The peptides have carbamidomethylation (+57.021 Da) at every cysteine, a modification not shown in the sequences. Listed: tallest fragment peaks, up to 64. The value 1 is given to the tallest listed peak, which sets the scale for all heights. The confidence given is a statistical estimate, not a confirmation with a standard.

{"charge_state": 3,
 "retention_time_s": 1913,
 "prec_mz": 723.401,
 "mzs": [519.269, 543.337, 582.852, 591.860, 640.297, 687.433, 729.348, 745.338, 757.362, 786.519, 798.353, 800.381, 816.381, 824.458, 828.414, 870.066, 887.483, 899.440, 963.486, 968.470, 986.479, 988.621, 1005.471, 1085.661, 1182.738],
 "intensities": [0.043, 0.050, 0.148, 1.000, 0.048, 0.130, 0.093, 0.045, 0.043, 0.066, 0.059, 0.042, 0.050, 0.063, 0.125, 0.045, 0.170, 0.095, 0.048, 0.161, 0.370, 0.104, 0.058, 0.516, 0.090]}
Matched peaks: 543.337: y11 2+, 582.852: y12-H2O 2+, 591.860: y12 2+, 640.297: b6-H2O, 687.433: y7, 729.348: b7, 786.519: y8, 828.414: b8, 899.440: b9, 968.470: b10-H2O, 986.479: b10, 988.621: y10, 1085.661: y11
Shortlist:
- AEEAKEAVASPPTTVVSAALVK, 0.90
Modified residues: none
Share of listed intensity explained: 79%
Bonds covered: 8 of 21
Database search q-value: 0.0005
Precursor neutral mass: 2167.181 Da
Residues the ladder does not order: A1-A7, V16-K22

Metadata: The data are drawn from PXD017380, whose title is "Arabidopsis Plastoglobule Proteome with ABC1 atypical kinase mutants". The sample was prepared from Arabidopsis thaliana. Sample details: strain: Col-0; time: 2.5 weeks growth; medium: soil, 16 hour photoperiod. Proteolytic enzyme: trypsin. Instrument: Q Exactive.